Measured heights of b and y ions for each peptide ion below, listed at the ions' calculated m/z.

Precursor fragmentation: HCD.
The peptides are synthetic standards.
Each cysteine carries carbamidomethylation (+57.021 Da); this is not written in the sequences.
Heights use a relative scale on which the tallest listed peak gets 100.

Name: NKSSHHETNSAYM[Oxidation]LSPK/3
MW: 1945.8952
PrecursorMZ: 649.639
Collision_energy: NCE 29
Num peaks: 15
147.113 14 y1
243.145 14 b2
244.166 44 y2
410.688 26 b7²⁺
444.282 13 y4
518.234 14 b9²⁺
554.268 28 b5
561.750 20 b10²⁺
597.268 15 b11²⁺
752.318 12 b13²⁺
754.380 17 y6
809.370 24 y14²⁺
852.886 100 y15²⁺
912.450 20 y8
1127.540 25 y10

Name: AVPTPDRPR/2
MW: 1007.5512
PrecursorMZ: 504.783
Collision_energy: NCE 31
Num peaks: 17
171.113 9 b2
175.119 2 y1
268.166 1 b3
272.172 3 y2
320.680 10 y5²⁺
369.213 1 b4
371.204 2 y6²⁺
419.730 100 y7²⁺
428.273 12 y3
469.264 4 y8²⁺
543.300 1 y4
581.293 1 b6
640.353 12 y5
737.394 1 b7
741.400 2 y6
834.447 1 b8
838.453 17 y7

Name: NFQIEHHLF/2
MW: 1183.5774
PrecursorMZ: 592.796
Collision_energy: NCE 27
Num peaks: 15
166.086 70 y1
262.119 54 b2
279.170 27 y2
390.177 48 b3
416.229 36 y3
453.714 63 b7²⁺
462.240 20 y7²⁺
503.261 16 b4
510.257 61 b8²⁺
535.775 45 y8²⁺
553.288 25 y4
682.331 52 y5
795.415 89 y6
906.422 100 b7
923.473 67 y7

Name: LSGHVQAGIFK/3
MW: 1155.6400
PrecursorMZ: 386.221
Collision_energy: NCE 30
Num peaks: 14
147.113 18 y1
201.123 5 b2
294.181 22 y2
381.729 1 y7²⁺
395.204 3 b4
450.259 43 y8²⁺
464.287 7 y4
478.769 20 y9²⁺
494.272 2 b5
522.285 100 y10²⁺
535.324 12 y5
663.382 21 y6
750.389 15 b8
762.451 25 y7

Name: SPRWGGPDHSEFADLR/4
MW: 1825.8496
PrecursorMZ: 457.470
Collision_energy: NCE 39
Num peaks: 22
175.119 26 y1
185.092 2 b2
288.203 100 y2
341.193 5 b3
403.230 13 y3
474.267 10 y4
487.738 4 y8²⁺
495.731 12 b9²⁺
496.229 6 y13³⁺
527.273 1 b4
539.247 5 b10²⁺
545.252 1 y9²⁺
584.294 2 b5
603.768 3 b11²⁺
621.336 11 y5
641.315 4 b6
650.799 1 y12²⁺
750.378 8 y6
837.410 15 y7
853.395 11 b8
974.469 2 y8
1089.496 1 y9

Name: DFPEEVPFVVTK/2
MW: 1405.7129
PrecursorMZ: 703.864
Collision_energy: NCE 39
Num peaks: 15
147.113 24 y1
248.160 49 y2
263.103 6 b2
345.713 4 y6²⁺
347.229 38 y3
360.155 1 b3
446.297 21 y4
572.816 4 y10²⁺
593.366 8 y5
618.241 1 b5
690.419 100 y6
789.487 16 y7
918.529 18 y8
1047.572 15 y9
1144.625 5 y10